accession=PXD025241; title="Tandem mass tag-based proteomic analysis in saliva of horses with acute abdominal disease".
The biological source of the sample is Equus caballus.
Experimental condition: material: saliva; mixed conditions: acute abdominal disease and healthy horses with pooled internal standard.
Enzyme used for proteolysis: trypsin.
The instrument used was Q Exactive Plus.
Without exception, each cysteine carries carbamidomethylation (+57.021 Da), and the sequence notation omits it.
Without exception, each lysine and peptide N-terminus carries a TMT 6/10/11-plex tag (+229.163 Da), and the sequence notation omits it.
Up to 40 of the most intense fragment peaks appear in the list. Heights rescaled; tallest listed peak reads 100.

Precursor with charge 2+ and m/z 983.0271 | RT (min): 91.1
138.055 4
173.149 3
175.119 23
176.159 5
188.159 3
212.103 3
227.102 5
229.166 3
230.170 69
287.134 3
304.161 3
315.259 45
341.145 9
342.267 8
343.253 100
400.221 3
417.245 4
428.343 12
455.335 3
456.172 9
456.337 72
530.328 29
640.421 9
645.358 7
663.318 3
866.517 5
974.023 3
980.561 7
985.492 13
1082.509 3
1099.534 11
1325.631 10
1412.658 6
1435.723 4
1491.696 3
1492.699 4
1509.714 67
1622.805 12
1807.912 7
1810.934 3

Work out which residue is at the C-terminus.
R, that is, arginine.

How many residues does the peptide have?
Residues: 15.

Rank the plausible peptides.
IIPSPENPNEDILER (very strong, 99%)

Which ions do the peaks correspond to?
y1 175.119 | internal NP 212.103 | internal PE 227.102 | cleaved tag 230.170 | y2-17 287.134 | y2 304.161 | a1 315.259 | internal PEN 341.145 | b1 343.253 | y3-17 400.221 | y3 417.245 | a2 428.343 | internal PNED 456.172 | b2 456.337 | y4 530.328 | b4 640.421 | y5 645.358 | y11^2 663.318 | b6 866.517 | parent-18^2 974.023 | b7 980.561 | y8 985.492 | y9-17 1082.509 | y9 1099.534 | y11 1325.631 | y12 1412.658 | b11 1435.723 | y13-18 1491.696 | y13-17 1492.699 | y13 1509.714 | y14 1622.805